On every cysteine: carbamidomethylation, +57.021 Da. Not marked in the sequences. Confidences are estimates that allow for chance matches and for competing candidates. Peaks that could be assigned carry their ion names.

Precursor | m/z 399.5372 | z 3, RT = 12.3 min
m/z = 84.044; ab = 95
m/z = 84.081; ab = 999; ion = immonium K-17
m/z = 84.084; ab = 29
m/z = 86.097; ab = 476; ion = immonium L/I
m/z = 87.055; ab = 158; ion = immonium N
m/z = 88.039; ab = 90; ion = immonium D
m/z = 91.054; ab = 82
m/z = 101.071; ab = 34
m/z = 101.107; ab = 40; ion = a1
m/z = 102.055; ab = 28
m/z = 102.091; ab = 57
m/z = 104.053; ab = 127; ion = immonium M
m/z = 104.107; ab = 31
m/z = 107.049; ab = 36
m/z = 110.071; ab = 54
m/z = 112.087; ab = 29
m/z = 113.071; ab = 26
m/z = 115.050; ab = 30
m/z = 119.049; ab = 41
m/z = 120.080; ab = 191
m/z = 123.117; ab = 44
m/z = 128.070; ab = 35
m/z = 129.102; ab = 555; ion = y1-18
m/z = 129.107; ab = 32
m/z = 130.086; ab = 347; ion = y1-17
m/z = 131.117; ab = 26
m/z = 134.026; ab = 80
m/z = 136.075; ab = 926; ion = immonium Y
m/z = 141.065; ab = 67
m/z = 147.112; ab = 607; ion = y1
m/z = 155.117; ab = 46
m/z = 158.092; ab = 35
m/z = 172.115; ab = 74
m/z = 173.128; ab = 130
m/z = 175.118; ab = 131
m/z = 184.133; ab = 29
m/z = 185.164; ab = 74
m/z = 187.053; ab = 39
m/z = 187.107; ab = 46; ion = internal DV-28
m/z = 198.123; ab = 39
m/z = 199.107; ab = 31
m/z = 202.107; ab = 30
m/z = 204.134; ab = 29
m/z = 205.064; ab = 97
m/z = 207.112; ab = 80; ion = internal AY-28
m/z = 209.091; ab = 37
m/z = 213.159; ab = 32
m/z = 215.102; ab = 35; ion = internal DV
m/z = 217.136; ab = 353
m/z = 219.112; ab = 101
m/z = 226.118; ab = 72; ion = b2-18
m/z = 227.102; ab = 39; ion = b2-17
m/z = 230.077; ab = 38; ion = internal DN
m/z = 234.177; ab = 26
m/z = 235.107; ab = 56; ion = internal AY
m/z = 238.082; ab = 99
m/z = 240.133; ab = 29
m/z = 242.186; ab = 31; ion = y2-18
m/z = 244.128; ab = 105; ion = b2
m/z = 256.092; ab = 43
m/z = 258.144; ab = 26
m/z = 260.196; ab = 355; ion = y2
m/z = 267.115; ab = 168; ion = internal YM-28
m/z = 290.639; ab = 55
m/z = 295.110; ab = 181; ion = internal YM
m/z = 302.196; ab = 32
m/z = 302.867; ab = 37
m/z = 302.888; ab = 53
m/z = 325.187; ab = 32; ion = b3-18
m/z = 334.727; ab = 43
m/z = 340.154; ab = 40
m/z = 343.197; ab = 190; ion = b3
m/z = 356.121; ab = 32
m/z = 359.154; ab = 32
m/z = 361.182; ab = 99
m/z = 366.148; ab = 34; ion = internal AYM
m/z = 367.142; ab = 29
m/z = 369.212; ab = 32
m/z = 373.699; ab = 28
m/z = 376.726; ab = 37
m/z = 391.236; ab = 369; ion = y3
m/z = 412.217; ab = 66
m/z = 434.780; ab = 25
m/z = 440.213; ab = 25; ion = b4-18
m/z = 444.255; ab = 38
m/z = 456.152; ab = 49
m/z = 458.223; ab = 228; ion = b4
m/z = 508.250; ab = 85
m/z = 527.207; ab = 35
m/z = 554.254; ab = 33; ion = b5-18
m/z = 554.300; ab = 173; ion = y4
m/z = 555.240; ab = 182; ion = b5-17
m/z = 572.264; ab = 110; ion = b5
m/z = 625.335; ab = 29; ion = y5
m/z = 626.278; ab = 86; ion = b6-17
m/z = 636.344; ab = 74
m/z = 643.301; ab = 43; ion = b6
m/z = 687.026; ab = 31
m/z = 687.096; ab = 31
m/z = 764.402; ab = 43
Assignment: KDVDNAYMIK
Est. probability: 0.99
Elemental formula: C52H85N13O17S; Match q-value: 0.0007; From protein: Keratin, type II cytoskeletal 2 epidermal (KRT2, P35908); Protein positions: 287-296; Species: Homo sapiens; Neutral mass: 1195.590 Da

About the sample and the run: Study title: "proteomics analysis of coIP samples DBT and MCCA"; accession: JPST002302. Origin (species): Mus musculus. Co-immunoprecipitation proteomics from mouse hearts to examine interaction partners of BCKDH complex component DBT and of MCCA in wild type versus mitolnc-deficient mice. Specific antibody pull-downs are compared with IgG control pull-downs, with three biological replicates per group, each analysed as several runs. The enzyme used for digestion was trypsin. Tandem mass spectra were obtained on Q Exactive by means of HCD fragmentation.